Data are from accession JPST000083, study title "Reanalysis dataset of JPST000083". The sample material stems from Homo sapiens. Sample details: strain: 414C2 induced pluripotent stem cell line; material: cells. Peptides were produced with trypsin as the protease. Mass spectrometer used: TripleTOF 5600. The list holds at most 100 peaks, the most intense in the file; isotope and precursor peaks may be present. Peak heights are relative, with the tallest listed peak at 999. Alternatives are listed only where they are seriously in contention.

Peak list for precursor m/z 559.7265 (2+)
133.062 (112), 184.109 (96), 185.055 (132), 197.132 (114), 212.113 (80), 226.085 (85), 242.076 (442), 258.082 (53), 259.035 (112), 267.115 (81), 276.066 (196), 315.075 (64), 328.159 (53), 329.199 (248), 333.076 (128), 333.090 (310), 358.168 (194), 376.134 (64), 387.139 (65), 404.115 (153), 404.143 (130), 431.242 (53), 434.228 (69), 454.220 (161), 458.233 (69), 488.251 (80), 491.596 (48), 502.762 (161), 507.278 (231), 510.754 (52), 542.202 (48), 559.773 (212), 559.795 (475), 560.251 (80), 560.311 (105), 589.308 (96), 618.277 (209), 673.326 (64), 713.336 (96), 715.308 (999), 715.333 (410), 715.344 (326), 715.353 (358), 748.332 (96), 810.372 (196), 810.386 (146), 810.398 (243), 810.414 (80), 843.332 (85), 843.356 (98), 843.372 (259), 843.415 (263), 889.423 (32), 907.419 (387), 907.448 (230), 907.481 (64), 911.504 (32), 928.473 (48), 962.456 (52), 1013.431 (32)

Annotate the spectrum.
y3 +PGR = 329.199; y4 +E = 458.233; y5 +C(+57.02) = 618.277; y6 +P = 715.308; y6(2+) = 358.168; y8 +GA = 843.372; b2 +DC(+57.02) = 276.066; b3 +G = 333.090; b3-H2O = 315.075; PC(+57.02)E internal = 387.139

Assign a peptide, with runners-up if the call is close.
DC(+57.02)GAPC(+57.02)EPGR, 99%

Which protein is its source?
Frizzled-7 (FZD7, O75084), residues 229 to 238.

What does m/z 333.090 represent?
Peak m/z 333.090 -> b3: the first 3 residues (DCG), charge 1+.